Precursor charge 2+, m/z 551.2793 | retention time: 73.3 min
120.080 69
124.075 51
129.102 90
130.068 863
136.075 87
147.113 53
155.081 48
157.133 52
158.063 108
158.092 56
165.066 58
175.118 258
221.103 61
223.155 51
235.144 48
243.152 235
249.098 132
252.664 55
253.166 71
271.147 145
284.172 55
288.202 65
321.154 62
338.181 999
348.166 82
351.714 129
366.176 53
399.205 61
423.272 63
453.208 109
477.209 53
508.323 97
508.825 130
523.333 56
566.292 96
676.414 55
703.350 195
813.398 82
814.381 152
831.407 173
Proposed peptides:
* [Delta:H(2)C(2)]-MLQHIDYR	good, 90%
PTMs: an acetaldehyde adduct on the N-terminus
Explained intensity: 70%
Cleavages seen: 7 of 7
Measured neutral mass: 1100.544 Da
Explained peaks: {"175.118": "y_1", "338.181": "y_2", "453.208": "y_3", "566.292": "y_4", "703.350": "y_5", "831.407": "y_6", "158.063": "b_1", "271.147": "b_2", "399.205": "b_3", "158.092": "y_1-17", "321.154": "y_2-17", "813.398": "y_6-18", "814.381": "y_6-17", "130.068": "a_1", "243.152": "a_2", "366.176": "internal HID", "136.075": "immonium Y"}

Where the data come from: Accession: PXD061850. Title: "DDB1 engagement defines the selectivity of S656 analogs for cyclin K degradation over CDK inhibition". The specimen is from Homo sapiens. The study characterises S656, a molecular glue degrader that drives CRL4-dependent degradation of cyclin K, found in a phenotypic screen of primary acute myeloid leukemia specimens. Whole-proteome mass spectrometry compared OCI-AML5 cells treated for 5 hours with 8 µM S656 or DMSO vehicle in biological triplicate. OCI-AML5 cells treated with DMSO or 8 µM S656 for 5 h, lysed in Triton X-100 buffer, trypsin digested; Q Exactive HF with FAIMS stepping six compensation voltages, m/z 540-661 window; PEAKS X Pro and DEP analysis. The sample: strain: OCI-AML5; material: cells. The proteins were cleaved with trypsin. Fragmentation: HCD; instrument: Q Exactive HF.